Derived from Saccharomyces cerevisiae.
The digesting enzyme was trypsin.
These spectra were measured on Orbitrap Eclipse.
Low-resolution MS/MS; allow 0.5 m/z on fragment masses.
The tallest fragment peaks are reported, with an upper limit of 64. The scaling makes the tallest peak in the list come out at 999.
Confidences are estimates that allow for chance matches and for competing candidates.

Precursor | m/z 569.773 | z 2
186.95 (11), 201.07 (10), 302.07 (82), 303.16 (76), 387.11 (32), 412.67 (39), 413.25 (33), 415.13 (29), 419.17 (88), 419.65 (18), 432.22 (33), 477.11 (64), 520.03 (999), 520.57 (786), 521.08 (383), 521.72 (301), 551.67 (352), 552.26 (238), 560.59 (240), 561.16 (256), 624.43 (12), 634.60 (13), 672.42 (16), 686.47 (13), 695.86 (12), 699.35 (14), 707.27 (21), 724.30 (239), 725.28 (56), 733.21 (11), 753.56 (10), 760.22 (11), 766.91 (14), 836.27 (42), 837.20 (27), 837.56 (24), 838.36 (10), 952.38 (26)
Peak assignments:
- b3, 302.07
- y2, 303.16
- a4, 387.11
- b4, 415.13
- y6++, 419.17
- y3, 432.22
- prec-H2O++, 560.59
- y5, 724.30
- y5 isotope, 725.28
- b7, 836.27
- b7 isotope, 837.20
- y6, 837.56
- y6 isotope, 838.36
- y7, 952.38
Sequence: DADIYEEKR
Confidence in the match: high
Explained intensity: 22%
Cleavages seen: 5 of 8
Order not fixed by the main ion series: D1-A2, Y5-E6, K8-R9